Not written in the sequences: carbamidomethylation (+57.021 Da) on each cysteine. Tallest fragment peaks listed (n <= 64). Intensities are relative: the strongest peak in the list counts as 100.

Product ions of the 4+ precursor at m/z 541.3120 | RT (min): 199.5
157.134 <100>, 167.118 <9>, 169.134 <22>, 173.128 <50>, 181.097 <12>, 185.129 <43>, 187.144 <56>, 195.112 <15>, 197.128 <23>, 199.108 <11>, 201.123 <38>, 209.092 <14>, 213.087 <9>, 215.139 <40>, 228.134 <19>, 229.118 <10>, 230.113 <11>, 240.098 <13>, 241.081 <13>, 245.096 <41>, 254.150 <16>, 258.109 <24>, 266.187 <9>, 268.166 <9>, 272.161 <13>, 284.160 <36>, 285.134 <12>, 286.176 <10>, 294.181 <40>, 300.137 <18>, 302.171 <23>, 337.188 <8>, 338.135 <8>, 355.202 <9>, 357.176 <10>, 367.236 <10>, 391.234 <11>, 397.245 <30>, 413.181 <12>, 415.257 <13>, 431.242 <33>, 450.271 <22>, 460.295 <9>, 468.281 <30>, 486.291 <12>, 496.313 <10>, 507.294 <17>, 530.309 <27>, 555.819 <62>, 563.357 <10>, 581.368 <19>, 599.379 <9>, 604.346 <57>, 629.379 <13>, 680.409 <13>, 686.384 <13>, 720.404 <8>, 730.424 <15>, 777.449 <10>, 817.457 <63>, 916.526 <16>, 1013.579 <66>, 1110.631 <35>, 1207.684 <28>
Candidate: ALSITLVQEPPPVSTVVHFK (confidence 99%)
Mods: none | Chemical formula: C101H164N24O28 | Intensity explained: 78% | Cleavages seen: 14 of 19 | Protein match: Tensin-3 (TNS3, Q68CZ2) | Location: 1333-1352 | Protein's organism: Homo sapiens | Neutral mass: 2161.219 Da | Order taken from the database: A1-L2, I4-T5, V7-E9, F19-K20
Ion assignments:
157.134 <100> "a2+", 167.118 <9> "b2-H2O+", 169.134 <22> "internal PV-CO", 173.128 <50> "internal LS-CO", 181.097 <12> "none", 185.129 <43> "b2+", 187.144 <56> "internal IT-CO", 195.112 <15> "internal PP", 197.128 <23> "internal PV", 199.108 <11> "none", 201.123 <38> "internal LS", 209.092 <14> "none", 213.087 <9> "none", 215.139 <40> "internal IT", 228.134 <19> "internal VQ", 229.118 <10> "none", 230.113 <11> "internal QE-CO", 240.098 <13> "internal QE-H2O", 241.081 <13> "none", 245.096 <41> "none", 254.150 <16> "b3-H2O+", 258.109 <24> "internal QE", 266.187 <9> "none", 268.166 <9> "none", 272.161 <13> "b3+", 284.160 <36> "internal PVS", 285.134 <12> "internal HF", 286.176 <10> "none", 294.181 <40> "y2+", 300.137 <18> "none", 302.171 <23> "internal SIT", 337.188 <8> "none", 338.135 <8> "none", 355.202 <9> "none", 357.176 <10> "internal VQE", 367.236 <10> "b4-H2O+", 391.234 <11> "internal PPPV", 397.245 <30> "none", 413.181 <12> "none", 415.257 <13> "internal LSIT", 431.242 <33> "y3+", 450.271 <22> "none", 460.295 <9> "none", 468.281 <30> "b5-H2O+", 486.291 <12> "b5+", 496.313 <10> "none", 507.294 <17> "y9++", 530.309 <27> "y4+", 555.819 <62> "y10++", 563.357 <10> "none", 581.368 <19> "b6-H2O+", 599.379 <9> "b6+", 604.346 <57> "y11++", 629.379 <13> "y5+", 680.409 <13> "none", 686.384 <13> "none", 720.404 <8> "none", 730.424 <15> "y6+", 777.449 <10> "none", 817.457 <63> "y7+", 916.526 <16> "y8+", 1013.579 <66> "y9+", 1110.631 <35> "y10+", 1207.684 <28> "y11+"

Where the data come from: The sample comes from Homo sapiens. Sample conditions: material: cell line; strain: OVCAR5. Protein digestion was performed with trypsin. Fragmented by HCD.